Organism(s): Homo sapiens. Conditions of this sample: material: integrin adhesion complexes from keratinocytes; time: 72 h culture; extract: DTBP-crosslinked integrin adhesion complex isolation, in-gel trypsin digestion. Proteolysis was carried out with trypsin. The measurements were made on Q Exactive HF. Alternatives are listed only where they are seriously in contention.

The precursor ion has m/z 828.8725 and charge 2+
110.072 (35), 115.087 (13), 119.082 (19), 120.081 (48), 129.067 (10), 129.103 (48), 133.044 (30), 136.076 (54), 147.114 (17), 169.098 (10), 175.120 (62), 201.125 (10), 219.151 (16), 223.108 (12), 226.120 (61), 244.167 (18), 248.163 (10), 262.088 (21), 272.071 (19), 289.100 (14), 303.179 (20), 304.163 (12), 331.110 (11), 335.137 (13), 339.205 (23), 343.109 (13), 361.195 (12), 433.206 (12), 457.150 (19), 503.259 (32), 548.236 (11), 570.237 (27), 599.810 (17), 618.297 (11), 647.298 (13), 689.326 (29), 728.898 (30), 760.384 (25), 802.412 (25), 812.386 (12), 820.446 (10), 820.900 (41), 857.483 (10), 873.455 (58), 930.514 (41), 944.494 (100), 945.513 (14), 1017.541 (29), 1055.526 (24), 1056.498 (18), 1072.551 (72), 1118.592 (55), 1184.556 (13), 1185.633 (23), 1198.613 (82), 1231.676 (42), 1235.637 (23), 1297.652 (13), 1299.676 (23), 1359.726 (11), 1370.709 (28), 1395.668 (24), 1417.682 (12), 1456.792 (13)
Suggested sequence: TC(cam)C(cam)YQALLVDEER 99%
Modifications: carbamidomethylation on C2 and carbamidomethylation on C3; Molecular formula: C68H109N19O25S2; Mass error: +1.3 ppm; Cleavages seen: 11 of 12; Taxon: Homo sapiens; Measured neutral mass: 1655.730 Da
Peak annotations: 175.12 is y1 +R, 304.16 is y2 +E, 433.21 is y3 +E, 548.24 is y4 +D, 647.30 is y5 +V, 760.38 is y6 +L, 873.46 is y7 +L, 944.49 is y8 +A, 1072.55 is y9 +Q, 1235.64 is y10 +Y, 1395.67 is y11 +C(cam), 262.09 is b2 +TC(cam), 1055.53 is y9-NH3, 689.33 is y11-H2O^2, 133.04 is Imm-C(cam), 136.08 is Imm-Y